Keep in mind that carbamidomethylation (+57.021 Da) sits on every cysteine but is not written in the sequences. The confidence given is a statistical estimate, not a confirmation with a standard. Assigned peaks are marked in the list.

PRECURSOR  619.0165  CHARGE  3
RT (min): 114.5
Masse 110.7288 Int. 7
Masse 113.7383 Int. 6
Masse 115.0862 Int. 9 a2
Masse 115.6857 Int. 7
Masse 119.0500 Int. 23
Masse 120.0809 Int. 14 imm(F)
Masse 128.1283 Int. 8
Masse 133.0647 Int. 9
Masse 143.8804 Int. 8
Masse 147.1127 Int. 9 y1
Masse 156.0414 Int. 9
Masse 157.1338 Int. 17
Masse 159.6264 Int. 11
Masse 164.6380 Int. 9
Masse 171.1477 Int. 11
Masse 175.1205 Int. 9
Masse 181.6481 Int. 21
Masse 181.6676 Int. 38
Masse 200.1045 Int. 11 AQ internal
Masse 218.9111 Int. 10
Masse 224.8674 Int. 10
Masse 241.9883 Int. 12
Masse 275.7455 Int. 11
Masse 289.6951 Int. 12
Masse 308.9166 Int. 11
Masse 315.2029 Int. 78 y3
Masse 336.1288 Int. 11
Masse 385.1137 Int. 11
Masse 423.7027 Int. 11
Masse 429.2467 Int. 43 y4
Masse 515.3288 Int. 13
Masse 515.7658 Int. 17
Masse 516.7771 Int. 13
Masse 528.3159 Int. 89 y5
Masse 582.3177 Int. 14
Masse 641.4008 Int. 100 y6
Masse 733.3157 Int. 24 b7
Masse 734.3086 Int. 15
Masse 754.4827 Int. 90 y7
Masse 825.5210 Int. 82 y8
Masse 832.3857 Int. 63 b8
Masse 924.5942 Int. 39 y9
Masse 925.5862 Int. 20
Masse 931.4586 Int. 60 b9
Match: AAAQFDEVVVAILVNPAK
Reliability: almost certain
Other candidates: none close
Calculated monoisotopic mass: 1854.0251 Da | Error: +1.4 ppm | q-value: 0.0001 | Source protein: Phosphopantetheine adenylyltransferase (coaD, P9WPA5) | Measured neutral mass: 1854.028 Da | Residues the ladder does not order: A1-E7, P16-A17

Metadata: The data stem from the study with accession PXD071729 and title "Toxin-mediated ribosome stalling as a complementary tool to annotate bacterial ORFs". The sample was sourced from Mycobacterium tuberculosis H37Rv. Proteolytic enzyme: trypsin. Instrument of acquisition: Orbitrap Eclipse.